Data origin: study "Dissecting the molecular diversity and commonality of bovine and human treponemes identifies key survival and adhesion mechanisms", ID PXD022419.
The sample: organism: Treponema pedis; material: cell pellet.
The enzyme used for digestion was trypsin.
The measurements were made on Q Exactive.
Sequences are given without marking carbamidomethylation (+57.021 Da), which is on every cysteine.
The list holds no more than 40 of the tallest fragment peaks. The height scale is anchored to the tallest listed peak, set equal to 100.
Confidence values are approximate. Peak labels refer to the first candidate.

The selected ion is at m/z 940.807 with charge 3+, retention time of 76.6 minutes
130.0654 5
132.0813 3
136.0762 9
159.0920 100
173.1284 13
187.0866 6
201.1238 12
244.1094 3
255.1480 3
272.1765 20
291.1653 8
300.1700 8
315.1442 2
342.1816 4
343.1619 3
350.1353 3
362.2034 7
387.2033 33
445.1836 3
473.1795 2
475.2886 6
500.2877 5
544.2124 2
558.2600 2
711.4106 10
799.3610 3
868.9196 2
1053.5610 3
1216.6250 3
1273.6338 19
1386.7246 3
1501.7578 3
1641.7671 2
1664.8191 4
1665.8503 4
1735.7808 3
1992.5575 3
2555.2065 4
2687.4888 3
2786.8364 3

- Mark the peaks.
  136.08 → imm. Y
159.09 → imm. W
173.13 → a2
201.12 → b2
244.11 → internal GW
272.18 → internal IW-CO
291.17 → y3
300.17 → internal IW
315.14 → internal GWA
343.16 → internal LGGD
350.14 → internal AYD
362.20 → y4
387.20 → b3
475.29 → y5
500.29 → b4
711.41 → y7
1053.56 → y11
1216.63 → y12
1273.63 → y13
1386.72 → y14
1501.76 → y15
1664.82 → y16

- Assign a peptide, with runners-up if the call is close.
    SIWILGGDGWAYDIGYGGLDHVLASGK (99%)